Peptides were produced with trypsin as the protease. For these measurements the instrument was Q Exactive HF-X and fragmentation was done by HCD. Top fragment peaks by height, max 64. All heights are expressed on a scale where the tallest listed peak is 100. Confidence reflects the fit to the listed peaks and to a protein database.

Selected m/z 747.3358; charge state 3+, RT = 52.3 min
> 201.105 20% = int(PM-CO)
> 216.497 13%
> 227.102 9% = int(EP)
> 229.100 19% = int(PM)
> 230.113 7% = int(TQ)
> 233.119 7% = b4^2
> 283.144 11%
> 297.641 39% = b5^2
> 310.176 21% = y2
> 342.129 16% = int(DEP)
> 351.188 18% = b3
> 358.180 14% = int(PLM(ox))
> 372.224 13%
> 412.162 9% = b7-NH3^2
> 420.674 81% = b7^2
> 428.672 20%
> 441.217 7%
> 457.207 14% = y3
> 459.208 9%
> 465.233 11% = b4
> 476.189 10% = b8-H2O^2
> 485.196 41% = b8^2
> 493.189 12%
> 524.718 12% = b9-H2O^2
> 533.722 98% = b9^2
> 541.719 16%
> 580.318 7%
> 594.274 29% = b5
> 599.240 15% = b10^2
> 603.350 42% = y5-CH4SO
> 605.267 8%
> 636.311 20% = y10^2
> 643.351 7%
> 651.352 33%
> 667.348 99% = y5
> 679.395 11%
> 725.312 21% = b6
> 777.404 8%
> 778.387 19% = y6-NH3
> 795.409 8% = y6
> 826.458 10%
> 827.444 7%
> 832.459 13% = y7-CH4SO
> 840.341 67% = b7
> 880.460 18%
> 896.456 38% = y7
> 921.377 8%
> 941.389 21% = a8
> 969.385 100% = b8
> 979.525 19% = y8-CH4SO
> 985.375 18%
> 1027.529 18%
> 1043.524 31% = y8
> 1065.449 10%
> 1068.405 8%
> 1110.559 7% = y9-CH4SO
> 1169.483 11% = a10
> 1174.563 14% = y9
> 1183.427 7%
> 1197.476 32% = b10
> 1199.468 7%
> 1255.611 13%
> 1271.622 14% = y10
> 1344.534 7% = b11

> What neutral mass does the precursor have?
2238.986 Da, from (m/z − 1.00728) × 3.

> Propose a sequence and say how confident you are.
#1 RGHNEMDEPMFTQPLM(ox)YK | 99%

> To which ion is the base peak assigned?
m/z 969.385 is assigned as b8, that is, the first 8 residues (RGHNEMDE), charge 1+.